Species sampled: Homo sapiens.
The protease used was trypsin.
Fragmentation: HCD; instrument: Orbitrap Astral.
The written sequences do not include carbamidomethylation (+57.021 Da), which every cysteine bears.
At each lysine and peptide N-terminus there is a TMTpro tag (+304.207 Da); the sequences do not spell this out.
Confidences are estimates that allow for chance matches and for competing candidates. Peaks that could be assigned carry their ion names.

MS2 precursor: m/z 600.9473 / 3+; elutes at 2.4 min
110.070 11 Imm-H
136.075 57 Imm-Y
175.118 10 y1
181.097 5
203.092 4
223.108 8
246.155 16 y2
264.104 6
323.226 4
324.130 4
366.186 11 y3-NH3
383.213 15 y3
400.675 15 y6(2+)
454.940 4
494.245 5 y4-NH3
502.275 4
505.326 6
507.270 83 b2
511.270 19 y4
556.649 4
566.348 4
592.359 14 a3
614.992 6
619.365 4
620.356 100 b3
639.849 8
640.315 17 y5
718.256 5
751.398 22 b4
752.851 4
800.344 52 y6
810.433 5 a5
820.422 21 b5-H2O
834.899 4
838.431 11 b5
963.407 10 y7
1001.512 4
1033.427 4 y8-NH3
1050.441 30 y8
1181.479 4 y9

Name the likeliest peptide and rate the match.
SDLMSYCEQHAR
Confidence: very high
Runners-up: n/a

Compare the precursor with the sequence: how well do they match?
By calculation the m/z is 600.9491, which means an error of -3.0 ppm.

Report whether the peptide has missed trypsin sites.
None present.